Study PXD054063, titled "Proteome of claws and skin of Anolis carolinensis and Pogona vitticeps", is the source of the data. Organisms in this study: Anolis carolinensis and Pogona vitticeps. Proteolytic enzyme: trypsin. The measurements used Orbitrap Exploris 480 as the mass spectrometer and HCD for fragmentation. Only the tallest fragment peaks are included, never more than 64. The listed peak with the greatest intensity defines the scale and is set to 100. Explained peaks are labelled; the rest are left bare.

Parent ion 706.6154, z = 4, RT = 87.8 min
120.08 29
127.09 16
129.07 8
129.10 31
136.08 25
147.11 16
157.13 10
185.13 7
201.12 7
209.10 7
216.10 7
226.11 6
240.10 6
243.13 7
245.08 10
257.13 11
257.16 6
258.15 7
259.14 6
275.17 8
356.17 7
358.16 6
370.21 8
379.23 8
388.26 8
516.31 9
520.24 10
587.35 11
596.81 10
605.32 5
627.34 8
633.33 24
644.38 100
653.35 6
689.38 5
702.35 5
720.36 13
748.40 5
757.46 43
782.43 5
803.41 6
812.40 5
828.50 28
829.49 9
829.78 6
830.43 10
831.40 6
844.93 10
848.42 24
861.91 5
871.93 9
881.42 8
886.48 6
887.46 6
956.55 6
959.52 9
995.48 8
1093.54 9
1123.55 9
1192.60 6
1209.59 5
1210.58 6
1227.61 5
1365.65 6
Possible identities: no confident match